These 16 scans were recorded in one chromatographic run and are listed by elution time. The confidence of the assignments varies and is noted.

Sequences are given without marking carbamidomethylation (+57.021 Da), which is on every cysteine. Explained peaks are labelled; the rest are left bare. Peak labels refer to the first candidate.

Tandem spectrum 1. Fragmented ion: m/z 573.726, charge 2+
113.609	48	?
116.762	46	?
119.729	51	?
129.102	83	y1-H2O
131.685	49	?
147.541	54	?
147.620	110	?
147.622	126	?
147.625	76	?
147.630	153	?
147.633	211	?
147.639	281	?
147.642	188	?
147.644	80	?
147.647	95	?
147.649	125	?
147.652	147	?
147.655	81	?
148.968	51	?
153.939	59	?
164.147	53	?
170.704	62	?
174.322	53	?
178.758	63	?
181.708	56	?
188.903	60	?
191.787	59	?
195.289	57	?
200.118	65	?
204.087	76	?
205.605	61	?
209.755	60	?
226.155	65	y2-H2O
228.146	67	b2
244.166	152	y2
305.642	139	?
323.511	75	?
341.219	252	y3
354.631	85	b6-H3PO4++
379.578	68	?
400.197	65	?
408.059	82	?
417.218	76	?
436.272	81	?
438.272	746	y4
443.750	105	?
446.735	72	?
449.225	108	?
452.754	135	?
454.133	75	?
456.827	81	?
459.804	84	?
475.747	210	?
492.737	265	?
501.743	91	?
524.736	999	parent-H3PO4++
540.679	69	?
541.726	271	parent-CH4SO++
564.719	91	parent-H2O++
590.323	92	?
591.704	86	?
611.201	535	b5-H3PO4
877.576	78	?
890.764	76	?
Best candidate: ARS[Phospho]M[Oxidation]S[Phospho]PPPK, high
Modifications: phosphorylation on S3, oxidation on M4 and phosphorylation on S5
Share of listed intensity explained: 40%
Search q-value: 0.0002
Precursor neutral mass: 1145.437 Da

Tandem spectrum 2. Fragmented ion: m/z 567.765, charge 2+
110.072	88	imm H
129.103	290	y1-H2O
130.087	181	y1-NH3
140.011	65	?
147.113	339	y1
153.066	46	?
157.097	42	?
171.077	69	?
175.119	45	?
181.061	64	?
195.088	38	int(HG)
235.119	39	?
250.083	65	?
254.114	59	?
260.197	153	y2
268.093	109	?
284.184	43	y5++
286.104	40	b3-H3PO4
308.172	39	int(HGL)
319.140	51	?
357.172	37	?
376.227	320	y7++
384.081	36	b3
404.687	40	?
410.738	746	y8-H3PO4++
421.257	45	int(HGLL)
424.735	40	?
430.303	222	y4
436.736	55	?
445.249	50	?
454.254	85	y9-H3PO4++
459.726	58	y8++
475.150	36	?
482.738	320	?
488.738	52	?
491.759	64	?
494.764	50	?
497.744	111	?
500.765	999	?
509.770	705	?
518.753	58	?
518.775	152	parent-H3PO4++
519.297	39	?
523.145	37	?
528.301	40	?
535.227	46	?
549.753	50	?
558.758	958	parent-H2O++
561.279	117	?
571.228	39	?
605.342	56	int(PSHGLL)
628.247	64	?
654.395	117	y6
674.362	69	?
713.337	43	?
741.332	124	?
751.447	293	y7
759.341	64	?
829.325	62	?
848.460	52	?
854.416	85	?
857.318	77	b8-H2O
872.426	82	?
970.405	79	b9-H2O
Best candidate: ESS[Phospho]PSHGLLK, high
Modifications: phosphorylation on S3
Share of listed intensity explained: 51%
Precursor neutral mass: 1133.515 Da

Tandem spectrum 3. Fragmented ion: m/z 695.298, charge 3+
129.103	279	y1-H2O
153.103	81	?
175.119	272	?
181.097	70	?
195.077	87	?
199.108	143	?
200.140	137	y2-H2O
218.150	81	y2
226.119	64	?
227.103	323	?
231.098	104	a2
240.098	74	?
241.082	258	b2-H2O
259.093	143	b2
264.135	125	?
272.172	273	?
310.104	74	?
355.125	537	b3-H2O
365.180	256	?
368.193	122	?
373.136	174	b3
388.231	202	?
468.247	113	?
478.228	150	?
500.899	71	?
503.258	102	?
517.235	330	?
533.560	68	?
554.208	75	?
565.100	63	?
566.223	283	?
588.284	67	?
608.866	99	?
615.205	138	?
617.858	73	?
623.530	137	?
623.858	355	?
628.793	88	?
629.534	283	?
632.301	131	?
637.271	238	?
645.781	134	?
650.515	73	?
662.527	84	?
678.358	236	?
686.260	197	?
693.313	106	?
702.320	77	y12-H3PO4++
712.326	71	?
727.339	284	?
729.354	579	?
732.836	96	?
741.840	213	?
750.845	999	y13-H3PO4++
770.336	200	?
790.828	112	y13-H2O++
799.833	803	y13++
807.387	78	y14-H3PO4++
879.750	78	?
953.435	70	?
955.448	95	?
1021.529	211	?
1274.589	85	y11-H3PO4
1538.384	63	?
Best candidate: EENLPEESEEQKQS[Phospho]EAK, fairly high
Modifications: phosphorylation on S14
Share of listed intensity explained: 33%
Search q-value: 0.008
Precursor neutral mass: 2082.872 Da

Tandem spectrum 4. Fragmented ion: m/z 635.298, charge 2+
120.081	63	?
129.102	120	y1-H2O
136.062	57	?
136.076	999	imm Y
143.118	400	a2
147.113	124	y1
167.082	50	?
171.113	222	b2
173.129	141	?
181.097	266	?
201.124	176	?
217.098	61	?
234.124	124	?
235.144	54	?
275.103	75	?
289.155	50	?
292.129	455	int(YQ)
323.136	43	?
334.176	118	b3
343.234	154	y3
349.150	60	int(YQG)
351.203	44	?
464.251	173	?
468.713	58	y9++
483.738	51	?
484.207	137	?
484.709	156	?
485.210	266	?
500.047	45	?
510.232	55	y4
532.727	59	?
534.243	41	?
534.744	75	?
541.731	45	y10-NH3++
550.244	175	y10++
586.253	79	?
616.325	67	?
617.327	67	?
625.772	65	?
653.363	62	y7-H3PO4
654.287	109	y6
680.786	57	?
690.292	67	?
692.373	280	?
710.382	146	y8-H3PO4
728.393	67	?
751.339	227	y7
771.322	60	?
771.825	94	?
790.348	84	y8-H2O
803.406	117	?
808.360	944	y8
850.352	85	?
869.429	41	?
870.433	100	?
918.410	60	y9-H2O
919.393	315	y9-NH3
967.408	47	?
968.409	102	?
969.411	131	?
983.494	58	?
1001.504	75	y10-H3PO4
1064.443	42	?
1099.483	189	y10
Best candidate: AVYQGPGSS[Phospho]PVK, fairly high
Modifications: phosphorylation on S9
Share of listed intensity explained: 58%
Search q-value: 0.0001
Precursor neutral mass: 1268.581 Da

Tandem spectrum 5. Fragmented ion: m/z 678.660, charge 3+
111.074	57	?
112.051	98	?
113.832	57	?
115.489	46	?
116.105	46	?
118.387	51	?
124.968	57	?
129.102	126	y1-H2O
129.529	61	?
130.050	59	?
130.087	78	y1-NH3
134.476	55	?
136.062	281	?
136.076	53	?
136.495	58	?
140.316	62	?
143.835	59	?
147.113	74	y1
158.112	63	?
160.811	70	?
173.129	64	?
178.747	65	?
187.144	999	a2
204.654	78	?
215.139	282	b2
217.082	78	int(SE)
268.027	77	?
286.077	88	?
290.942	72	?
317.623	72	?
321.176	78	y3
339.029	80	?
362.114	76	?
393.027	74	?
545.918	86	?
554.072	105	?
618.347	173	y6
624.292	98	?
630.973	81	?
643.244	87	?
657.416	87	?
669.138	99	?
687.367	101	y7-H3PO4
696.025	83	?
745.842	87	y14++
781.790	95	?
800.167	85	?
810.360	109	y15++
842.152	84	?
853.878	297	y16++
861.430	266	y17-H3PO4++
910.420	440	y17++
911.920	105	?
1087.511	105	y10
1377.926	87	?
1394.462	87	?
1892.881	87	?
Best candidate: TLLSETSSQSSKS[Phospho]PSLSSK, fairly high / TLLSETSSQSS[Phospho]KSPSLSSK, very low / TLLSETSSQS[Phospho]SKSPSLSSK, very low
The peaks do not settle the modification site.
Modifications: phosphorylation on S13
Share of listed intensity explained: 50%
Precursor neutral mass: 2032.958 Da

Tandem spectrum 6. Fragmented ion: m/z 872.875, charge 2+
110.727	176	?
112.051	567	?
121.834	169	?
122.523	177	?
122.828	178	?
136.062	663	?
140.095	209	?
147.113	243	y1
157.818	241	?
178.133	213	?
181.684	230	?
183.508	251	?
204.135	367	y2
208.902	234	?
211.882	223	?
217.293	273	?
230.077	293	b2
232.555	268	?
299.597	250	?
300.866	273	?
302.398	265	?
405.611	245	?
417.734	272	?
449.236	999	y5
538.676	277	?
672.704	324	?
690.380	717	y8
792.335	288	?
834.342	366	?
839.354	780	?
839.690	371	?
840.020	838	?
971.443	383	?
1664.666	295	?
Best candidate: NDGSQS[Phospho]DTAVGALGTSGK, low / NDGSQSDT[Phospho]AVGALGTSGK, very low / NDGS[Phospho]QSDTAVGALGTSGK, very low
The peaks do not settle the modification site.
Precursor neutral mass: 1743.735 Da

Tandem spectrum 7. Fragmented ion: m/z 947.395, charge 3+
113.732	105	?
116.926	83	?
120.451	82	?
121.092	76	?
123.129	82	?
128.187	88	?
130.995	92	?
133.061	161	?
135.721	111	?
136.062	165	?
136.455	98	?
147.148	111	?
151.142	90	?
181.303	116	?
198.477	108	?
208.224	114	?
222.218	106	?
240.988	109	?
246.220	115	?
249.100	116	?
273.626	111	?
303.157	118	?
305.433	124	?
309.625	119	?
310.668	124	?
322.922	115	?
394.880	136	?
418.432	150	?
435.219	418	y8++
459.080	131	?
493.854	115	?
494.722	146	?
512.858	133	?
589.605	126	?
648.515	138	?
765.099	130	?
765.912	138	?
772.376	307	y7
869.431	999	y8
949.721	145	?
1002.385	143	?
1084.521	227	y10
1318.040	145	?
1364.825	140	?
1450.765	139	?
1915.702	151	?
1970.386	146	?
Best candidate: DQPDGTSLS[Phospho]PAQS[Phospho]PSQSQPPAACTPR, very low / DQPDGTS[Phospho]LSPAQS[Phospho]PSQSQPPAACTPR, very low / DQPDGTS[Phospho]LS[Phospho]PAQSPSQSQPPAACTPR, very low / DQPDGTSLS[Phospho]PAQSPS[Phospho]QSQPPAACTPR, very low
The peaks do not settle the modification site.
Precursor neutral mass: 2839.163 Da

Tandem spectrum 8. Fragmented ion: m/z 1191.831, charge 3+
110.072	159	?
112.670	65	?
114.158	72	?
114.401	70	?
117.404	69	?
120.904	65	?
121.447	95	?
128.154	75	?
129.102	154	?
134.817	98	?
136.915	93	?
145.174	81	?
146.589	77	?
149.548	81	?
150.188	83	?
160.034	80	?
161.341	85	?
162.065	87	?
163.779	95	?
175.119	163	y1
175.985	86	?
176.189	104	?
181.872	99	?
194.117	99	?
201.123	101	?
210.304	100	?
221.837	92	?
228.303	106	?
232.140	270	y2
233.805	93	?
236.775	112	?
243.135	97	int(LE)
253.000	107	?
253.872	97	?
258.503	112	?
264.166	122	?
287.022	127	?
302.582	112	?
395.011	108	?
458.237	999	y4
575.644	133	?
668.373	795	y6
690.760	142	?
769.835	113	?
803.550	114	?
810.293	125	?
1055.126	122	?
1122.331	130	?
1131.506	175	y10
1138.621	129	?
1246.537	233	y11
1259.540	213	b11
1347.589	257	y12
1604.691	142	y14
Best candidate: EAALEDRESEEVS[Phospho]DSELEQTDSCTDPLPEGR, low / EAALEDRESEEVSDS[Phospho]ELEQTDSCTDPLPEGR, low
The peaks do not settle the modification site.
Precursor neutral mass: 3572.471 Da

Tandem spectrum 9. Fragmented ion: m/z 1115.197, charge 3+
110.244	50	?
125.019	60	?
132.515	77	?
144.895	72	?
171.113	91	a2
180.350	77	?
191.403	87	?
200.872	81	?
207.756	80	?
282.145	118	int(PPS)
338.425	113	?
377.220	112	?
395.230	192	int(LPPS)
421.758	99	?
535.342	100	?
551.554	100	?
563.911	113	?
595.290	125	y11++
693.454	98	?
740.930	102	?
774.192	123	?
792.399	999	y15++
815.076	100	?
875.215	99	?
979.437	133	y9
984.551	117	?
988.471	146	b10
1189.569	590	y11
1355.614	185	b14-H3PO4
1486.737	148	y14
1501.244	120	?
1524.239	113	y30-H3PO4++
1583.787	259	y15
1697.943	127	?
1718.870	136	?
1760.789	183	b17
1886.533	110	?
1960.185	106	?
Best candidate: TPASSSETARPSNS[Phospho]PPLPPSLPLTGTAEEESR, low / TPASSSETARPS[Phospho]NSPPLPPSLPLTGTAEEESR, very low
The peaks do not settle the modification site.
Precursor neutral mass: 3342.569 Da

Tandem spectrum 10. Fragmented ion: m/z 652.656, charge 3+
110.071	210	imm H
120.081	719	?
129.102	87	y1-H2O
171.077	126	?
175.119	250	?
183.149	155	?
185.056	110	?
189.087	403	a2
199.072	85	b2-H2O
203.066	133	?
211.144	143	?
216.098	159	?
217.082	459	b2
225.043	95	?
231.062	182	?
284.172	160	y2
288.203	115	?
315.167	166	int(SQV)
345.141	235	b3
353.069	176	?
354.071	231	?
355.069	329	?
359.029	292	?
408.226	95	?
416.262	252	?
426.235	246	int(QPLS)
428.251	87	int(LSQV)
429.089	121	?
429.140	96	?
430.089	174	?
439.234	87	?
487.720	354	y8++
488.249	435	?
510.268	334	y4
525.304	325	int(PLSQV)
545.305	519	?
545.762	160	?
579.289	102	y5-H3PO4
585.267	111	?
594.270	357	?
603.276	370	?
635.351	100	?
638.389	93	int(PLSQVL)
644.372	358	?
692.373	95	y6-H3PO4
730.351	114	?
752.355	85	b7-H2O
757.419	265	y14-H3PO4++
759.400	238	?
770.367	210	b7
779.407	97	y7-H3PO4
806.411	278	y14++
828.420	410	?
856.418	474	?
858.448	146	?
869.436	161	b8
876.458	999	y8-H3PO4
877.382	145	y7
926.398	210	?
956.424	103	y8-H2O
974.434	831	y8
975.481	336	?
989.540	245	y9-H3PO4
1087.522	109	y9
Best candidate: SEQPLSQVLPSLS[Phospho]PEHK, high
Modifications: phosphorylation on S13
Share of listed intensity explained: 45%
Precursor neutral mass: 1954.946 Da

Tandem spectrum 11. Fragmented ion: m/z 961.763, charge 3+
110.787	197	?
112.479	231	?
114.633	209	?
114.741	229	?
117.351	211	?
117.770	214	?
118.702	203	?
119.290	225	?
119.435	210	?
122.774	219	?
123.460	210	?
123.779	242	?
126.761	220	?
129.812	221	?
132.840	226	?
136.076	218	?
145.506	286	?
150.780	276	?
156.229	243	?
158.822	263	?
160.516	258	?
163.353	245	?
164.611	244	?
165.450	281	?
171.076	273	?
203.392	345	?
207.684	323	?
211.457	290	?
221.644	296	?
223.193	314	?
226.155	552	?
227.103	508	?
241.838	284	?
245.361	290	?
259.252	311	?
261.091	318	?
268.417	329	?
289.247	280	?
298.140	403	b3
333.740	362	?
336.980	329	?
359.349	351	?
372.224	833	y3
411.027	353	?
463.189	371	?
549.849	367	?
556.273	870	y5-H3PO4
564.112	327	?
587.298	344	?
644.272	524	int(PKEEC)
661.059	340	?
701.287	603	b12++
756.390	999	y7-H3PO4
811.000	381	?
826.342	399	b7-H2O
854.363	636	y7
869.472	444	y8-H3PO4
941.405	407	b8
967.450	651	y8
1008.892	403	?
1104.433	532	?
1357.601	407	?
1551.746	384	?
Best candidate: EAPKEECPEAMEVETSVISIDS[Phospho]PQK, fairly high
Modifications: phosphorylation on S22
Share of listed intensity explained: 30%
Precursor neutral mass: 2882.267 Da

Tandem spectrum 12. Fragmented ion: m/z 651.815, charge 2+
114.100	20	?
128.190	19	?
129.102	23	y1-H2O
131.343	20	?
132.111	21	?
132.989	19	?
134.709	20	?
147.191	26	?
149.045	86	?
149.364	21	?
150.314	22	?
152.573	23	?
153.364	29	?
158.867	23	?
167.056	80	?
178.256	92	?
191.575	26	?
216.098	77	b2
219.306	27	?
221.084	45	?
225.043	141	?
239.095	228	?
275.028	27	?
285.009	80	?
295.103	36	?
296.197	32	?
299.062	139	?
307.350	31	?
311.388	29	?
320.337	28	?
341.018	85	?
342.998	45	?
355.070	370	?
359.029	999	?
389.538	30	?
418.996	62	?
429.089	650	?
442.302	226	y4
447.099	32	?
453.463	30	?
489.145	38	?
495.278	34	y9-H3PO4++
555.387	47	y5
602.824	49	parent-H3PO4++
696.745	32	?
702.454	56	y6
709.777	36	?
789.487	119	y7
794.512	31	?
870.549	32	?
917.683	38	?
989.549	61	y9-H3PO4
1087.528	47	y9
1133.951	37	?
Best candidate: TNS[Phospho]MSFLPVVK, high
Modifications: phosphorylation on S3
Share of listed intensity explained: 16%
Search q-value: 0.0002
Precursor neutral mass: 1301.615 Da

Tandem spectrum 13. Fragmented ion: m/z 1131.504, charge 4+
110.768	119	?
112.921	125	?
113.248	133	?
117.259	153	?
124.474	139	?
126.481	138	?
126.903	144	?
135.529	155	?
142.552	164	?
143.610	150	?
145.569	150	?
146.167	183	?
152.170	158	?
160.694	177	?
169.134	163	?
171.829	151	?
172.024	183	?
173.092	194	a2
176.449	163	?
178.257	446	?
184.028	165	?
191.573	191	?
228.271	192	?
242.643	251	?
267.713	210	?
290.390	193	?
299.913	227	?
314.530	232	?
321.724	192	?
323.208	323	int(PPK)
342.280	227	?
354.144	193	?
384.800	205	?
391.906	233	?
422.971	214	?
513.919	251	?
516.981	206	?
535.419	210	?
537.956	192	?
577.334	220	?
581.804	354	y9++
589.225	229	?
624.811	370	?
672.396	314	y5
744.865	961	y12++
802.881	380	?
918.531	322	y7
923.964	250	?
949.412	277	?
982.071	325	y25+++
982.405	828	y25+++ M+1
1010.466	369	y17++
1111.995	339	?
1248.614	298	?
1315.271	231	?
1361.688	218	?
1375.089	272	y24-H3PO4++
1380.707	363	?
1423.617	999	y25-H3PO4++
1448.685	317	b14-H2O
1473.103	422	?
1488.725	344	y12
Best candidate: AEPPKPEVVDSTESIPVS[Phospho]DEDSDAMVDDPNDEDFVPFRPR, low / AEPPKPEVVDSTESIPVSDEDS[Phospho]DAMVDDPNDEDFVPFRPR, very low
The peaks do not settle the modification site.
Precursor neutral mass: 4521.987 Da

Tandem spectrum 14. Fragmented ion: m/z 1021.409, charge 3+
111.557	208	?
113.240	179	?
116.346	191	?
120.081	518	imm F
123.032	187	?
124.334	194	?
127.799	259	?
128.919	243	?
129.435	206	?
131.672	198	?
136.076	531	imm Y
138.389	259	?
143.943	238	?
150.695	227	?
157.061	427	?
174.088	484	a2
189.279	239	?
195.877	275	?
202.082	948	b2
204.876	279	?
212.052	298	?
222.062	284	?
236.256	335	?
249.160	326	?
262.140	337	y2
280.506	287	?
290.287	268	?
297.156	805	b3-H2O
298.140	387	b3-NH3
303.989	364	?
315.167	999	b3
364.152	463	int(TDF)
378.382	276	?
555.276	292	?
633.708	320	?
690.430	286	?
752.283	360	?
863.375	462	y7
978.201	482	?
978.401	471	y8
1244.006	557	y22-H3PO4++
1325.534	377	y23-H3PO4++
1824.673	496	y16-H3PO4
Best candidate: NSLYSTDFIVFNDNDGS[Phospho]DDENDDKDK, fairly high
Modifications: phosphorylation on S17
Share of listed intensity explained: 50%
Precursor neutral mass: 3061.205 Da

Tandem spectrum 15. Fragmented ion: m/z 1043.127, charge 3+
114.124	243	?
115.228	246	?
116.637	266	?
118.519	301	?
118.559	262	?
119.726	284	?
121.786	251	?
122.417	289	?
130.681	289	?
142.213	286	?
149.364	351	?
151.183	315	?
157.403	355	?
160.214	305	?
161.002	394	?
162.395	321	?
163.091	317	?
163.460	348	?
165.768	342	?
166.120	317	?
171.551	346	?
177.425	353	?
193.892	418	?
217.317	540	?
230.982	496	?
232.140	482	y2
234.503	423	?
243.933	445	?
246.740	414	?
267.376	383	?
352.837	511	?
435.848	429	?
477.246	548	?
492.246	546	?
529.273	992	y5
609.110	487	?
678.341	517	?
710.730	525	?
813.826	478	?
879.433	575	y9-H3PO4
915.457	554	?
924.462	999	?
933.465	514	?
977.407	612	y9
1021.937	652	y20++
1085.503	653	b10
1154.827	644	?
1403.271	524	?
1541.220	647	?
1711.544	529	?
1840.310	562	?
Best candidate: AWAAAWEAEVPPEPAPPAAAS[Phospho]PPSS[Phospho]PAEGR, low / AWAAAWEAEVPPEPAPPAAAS[Phospho]PPS[Phospho]SPAEGR, very low
The peaks do not settle the modification site.
Precursor neutral mass: 3126.359 Da

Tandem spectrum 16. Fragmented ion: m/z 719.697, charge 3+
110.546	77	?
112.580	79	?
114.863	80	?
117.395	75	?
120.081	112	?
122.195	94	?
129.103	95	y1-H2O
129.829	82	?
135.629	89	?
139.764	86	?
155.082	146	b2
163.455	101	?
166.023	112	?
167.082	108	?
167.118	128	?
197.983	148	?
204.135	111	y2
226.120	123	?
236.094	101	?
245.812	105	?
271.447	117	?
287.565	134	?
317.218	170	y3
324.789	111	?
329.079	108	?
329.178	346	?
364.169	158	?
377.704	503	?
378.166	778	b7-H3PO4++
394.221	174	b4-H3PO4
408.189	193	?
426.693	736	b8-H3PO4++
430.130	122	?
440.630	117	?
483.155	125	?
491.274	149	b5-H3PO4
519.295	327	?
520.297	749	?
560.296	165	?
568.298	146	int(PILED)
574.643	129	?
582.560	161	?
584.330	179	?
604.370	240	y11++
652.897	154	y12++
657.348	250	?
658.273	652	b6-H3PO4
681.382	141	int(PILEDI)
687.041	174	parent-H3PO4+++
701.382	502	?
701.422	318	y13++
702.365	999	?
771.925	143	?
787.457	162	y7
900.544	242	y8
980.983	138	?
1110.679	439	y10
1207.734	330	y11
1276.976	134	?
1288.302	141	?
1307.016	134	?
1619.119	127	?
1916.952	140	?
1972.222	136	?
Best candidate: GPRT[Phospho]PS[Phospho]PPPPILEDIILGK, high
Modifications: phosphorylation on T4 and phosphorylation on S6
Share of listed intensity explained: 39%
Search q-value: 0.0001
Precursor neutral mass: 2156.069 Da

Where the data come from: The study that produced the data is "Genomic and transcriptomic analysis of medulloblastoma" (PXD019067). Source organism: Mus musculus. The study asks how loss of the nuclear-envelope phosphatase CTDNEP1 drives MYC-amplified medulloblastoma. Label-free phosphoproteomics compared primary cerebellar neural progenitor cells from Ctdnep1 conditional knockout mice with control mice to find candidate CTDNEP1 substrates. The digestion used trypsin. Source instrument: LTQ Orbitrap Elite.